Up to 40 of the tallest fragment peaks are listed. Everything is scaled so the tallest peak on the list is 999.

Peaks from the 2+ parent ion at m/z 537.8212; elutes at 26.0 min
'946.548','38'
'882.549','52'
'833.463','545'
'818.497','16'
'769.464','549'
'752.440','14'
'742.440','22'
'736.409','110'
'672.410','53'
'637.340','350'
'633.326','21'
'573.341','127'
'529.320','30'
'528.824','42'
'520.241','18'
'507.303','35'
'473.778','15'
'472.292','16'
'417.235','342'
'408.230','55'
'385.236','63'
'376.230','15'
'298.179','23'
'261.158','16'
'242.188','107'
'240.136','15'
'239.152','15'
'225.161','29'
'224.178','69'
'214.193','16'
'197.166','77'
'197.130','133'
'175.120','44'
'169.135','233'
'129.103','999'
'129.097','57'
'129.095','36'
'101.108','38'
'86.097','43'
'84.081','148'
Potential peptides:
- KLPVTTM(ox)LR (confidence 99%)
Molecular formula: C47H87N13O13S
Precursor mass error: +1.1 ppm
Matched intensity: 62%
Cleavages seen: 5 of 8
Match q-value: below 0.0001
Protein match: DNA-directed RNA polymerase (rpoB, K4LMZ7)
Fragment ions:
'946.548','38' = y8
'882.549','52' = y8-CH4SO
'833.463','545' = y7
'818.497','16' = unknown
'769.464','549' = y7-CH4SO
'752.440','14' = unknown
'742.440','22' = unknown
'736.409','110' = y6
'672.410','53' = y6-CH4SO
'637.340','350' = y5
'633.326','21' = unknown
'573.341','127' = y5-CH4SO
'529.320','30' = unknown
'528.824','42' = precursor-H2O²⁺
'520.241','18' = unknown
'507.303','35' = unknown
'473.778','15' = y8²⁺
'472.292','16' = y4-CH4SO
'417.235','342' = y7²⁺
'408.230','55' = y7-H2O²⁺
'385.236','63' = y7-CH4SO²⁺
'376.230','15' = unknown
'298.179','23' = int. PVT
'261.158','16' = unknown
'242.188','107' = b2
'240.136','15' = unknown
'239.152','15' = unknown
'225.161','29' = b2-NH3
'224.178','69' = b2-H2O
'214.193','16' = a2
'197.166','77' = unknown
'197.130','133' = unknown
'175.120','44' = y1
'169.135','233' = unknown
'129.103','999' = unknown
'129.097','57' = unknown
'129.095','36' = unknown
'101.108','38' = a1
'86.097','43' = imm L/I
'84.081','148' = imm K-NH3

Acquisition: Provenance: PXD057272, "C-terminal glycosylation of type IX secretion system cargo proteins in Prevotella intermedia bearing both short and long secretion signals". Sample from Prevotella intermedia ATCC 25611 = DSM 20706. Sample details: strain: ATCC 25611; medium: brain-heart infusion and tryptic soy broth with hemin, vitamin K and cysteine; time: 24 h growth. The sample was digested using trypsin. Acquisition was done on Orbitrap Fusion Lumos.